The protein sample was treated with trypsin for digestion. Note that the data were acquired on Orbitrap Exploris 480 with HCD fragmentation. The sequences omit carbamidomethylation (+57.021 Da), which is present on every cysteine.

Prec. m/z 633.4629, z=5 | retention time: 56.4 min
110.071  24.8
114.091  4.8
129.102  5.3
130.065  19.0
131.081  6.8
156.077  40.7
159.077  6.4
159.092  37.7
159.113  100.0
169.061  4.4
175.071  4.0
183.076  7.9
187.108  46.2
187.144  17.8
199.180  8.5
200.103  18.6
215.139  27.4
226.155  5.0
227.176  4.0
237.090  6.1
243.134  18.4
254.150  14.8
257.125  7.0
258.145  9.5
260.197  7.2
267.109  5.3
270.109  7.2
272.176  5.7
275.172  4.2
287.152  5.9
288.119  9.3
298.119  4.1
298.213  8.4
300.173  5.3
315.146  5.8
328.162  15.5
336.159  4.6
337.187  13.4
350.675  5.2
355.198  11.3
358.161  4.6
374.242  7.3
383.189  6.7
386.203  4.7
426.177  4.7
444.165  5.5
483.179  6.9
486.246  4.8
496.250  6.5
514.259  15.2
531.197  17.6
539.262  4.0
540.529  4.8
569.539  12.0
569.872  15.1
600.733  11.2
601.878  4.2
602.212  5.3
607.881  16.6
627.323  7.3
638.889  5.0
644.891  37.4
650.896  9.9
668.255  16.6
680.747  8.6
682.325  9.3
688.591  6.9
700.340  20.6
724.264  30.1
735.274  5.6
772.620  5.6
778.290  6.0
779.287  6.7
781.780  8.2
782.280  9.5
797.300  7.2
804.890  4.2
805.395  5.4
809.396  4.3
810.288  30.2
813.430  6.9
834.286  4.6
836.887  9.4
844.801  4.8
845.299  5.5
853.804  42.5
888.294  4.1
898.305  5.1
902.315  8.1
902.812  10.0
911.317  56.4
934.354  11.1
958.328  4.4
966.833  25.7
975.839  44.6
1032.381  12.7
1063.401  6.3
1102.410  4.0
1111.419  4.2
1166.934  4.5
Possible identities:
- SVAQQWLEGTLEDSGDSCHEHEHSCQH [99%]
Mods: only the fixed ones | Precursor error: -0.3 ppm | Observed mass: 3162.278 Da
Matched peaks: 156.077 -> y1, 444.165 -> y3, 531.197 -> y4, 668.255 -> y5, 797.300 -> y6, 934.354 -> y7, 1063.401 -> y8, 600.733 -> y9++, 680.747 -> y10++, 724.264 -> y11++, 483.179 -> y11+++, 781.780 -> y12++, 810.288 -> y13++, 540.529 -> y13+++, 853.804 -> y14++, 569.539 -> y14+++, 911.317 -> y15++, 607.881 -> y15+++, 975.839 -> y16++, 650.896 -> y16+++, 1032.381 -> y17++, 688.591 -> y17+++, 1111.419 -> y19++, 187.108 -> b2, 258.145 -> b3, 386.203 -> b4, 514.259 -> b5, 700.340 -> b6, 813.430 -> b7, 267.109 -> y2-NH3, 779.287 -> y6-H2O, 844.801 -> y14-H2O++, 845.299 -> y14-NH3++, 902.315 -> y15-H2O++, 902.812 -> y15-NH3++, 966.833 -> y16-H2O++, 1102.410 -> y19-H2O++, 1166.934 -> y20-H2O++, 496.250 -> b5-H2O, 682.325 -> b6-H2O, 159.113 -> a2, 131.081 -> int. GT-CO, 159.077 -> int. GT, 187.144 -> int. TL-CO, 200.103 -> int. AQ, 215.139 -> int. TL, 243.134 -> int. LE, 257.125 -> int. QQ, 270.109 -> int. EGT-H2O, 272.176 -> int. WL-CO, 287.152 -> int. QW-CO, 288.119 -> int. EGT, 300.173 -> int. WL, 315.146 -> int. QW, 328.162 -> int. AQQ, 358.161 -> int. LED, 110.071 -> immonium H, 159.092 -> immonium W, 569.872 -> y14+++ M+1, 782.280 -> y12++ M+1